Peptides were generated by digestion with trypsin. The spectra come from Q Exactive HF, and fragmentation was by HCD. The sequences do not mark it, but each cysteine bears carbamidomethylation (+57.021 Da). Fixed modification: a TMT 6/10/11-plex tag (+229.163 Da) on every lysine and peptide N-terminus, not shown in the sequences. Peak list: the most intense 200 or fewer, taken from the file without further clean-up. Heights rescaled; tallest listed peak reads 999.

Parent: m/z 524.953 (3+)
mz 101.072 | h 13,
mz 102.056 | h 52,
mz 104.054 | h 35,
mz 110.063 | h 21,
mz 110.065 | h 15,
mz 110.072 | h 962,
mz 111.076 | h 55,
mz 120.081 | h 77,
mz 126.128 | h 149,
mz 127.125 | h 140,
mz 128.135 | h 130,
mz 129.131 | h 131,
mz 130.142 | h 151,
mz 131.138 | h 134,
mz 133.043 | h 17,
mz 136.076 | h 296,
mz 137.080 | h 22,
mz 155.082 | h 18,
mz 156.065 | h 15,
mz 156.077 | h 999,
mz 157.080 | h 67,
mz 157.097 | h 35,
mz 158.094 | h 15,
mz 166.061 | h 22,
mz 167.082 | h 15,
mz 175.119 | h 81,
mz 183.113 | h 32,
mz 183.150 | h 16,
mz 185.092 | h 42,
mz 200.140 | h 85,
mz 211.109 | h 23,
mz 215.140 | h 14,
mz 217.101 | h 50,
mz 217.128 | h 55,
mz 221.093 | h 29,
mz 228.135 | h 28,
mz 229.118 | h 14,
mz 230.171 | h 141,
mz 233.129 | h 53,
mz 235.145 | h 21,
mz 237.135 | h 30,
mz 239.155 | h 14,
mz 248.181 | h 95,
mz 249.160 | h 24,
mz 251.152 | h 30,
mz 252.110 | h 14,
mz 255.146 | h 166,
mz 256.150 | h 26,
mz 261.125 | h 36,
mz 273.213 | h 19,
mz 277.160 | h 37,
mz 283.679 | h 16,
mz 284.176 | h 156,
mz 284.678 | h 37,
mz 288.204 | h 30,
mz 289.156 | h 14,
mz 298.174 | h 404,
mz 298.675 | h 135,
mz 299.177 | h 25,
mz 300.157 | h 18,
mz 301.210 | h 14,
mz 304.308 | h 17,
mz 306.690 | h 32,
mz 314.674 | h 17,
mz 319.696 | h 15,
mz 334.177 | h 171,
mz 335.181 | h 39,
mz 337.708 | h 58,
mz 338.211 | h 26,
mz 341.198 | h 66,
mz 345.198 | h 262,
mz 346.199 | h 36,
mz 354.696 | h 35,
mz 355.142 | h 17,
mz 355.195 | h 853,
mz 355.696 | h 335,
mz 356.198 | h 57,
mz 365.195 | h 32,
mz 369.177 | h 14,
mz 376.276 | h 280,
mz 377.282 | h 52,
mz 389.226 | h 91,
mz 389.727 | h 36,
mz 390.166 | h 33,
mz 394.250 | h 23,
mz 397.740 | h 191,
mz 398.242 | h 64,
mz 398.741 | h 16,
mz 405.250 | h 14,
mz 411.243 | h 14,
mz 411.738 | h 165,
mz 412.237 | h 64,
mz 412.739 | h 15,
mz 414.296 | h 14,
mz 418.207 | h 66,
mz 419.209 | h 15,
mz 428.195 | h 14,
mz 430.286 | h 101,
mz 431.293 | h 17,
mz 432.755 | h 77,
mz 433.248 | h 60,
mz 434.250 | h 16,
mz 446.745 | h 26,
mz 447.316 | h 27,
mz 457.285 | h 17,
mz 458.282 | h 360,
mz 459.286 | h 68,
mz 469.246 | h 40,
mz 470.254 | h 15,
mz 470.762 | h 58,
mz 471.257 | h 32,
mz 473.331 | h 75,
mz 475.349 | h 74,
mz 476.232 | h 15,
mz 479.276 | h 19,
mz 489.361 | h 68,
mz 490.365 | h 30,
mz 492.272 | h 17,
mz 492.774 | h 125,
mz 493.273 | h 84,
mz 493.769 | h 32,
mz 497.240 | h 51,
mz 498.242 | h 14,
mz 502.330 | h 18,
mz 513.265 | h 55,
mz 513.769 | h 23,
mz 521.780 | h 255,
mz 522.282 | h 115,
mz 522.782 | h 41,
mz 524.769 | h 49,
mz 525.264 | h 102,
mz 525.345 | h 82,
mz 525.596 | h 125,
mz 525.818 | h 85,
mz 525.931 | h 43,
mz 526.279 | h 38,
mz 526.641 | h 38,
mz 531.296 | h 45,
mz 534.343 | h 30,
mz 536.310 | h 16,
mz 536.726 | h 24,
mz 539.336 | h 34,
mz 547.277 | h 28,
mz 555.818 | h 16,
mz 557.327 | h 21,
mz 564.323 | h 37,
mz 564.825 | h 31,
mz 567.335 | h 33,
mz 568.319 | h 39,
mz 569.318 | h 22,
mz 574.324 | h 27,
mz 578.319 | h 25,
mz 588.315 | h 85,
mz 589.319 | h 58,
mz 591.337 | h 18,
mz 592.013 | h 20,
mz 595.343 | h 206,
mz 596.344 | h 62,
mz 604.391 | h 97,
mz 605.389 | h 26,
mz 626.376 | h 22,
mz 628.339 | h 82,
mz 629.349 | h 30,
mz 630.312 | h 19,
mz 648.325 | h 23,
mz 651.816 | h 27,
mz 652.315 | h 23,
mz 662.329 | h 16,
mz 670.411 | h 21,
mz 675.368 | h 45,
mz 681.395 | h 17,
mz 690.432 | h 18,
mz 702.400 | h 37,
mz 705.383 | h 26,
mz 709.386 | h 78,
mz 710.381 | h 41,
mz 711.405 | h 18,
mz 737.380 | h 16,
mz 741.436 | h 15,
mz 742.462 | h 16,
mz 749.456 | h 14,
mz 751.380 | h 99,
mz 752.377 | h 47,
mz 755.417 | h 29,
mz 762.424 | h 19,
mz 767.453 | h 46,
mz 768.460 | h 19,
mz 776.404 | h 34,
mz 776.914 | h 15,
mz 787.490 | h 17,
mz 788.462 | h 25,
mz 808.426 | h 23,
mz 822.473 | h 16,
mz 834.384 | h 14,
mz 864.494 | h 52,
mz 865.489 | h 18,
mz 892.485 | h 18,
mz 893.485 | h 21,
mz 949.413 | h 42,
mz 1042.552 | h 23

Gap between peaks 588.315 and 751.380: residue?
Delta = 163.065; match: tyrosine (Y) (residue mass 163.063).

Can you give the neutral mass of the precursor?
1571.837 Da; that is (m/z − 1.00728) times 3.

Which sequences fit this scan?
DIHNIYGLYVH
Confidence: 0.99
Alternative assignments: none found

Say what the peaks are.
156.077 [y1] | 255.146 [y2] | 418.207 [y3] | 531.296 [y4] | 588.315 [y5] | 751.380 [y6] | 345.198 [b1] | 458.282 [b2] | 595.343 [b3] | 298.174 [b3 2+] | 709.386 [b4] | 355.195 [b4 2+] | 822.473 [b5] | 411.738 [b5 2+] | 1042.552 [b7] | 521.780 [b7 2+] | 578.319 [b8 2+] | 237.135 [y2-H2O] | 513.265 [b7-NH3 2+] | 430.286 [a2] | 200.140 [internal NI-CO] | 221.093 [internal YG] | 228.135 [internal NI] | 251.152 [internal IH] | 252.110 [internal HN] | 334.177 [internal IYG] | 365.195 [internal IHN] | 433.248 [internal GLYV] | 497.240 [internal YGLY] | 110.072 [imm(H)] | 136.076 [imm(Y)] | 230.171 [tag ion] | 126.128 [reporter] | 127.125 [reporter] | 128.135 [reporter] | 129.131 [reporter] | 130.142 [reporter] | 131.138 [reporter] | 111.076 [imm(H) iso1] | 137.080 [imm(Y) iso1] | 157.080 [y1 iso1] | 256.150 [y2 iso1] | 298.675 [b3 2+ iso1] | 299.177 [b3 2+ iso2] | 335.181 [internal IYG iso1] | 346.199 [b1 iso1] | 355.696 [b4 2+ iso1] | 356.198 [b4 2+ iso2] | 412.237 [b5 2+ iso1] | 412.739 [b5 2+ iso2] | 419.209 [y3 iso1] | 431.293 [a2 iso1] | 434.250 [internal GLYV iso1] | 459.286 [b2 iso1] | 498.242 [internal YGLY iso1] | 513.769 [b7-NH3 2+ iso1] | 522.282 [b7 2+ iso1] | 522.782 [b7 2+ iso2] | 589.319 [y5 iso1] | 596.344 [b3 iso1] | 752.377 [y6 iso1]

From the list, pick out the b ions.
b1, b2, b3, b4, b5, b7 and b8.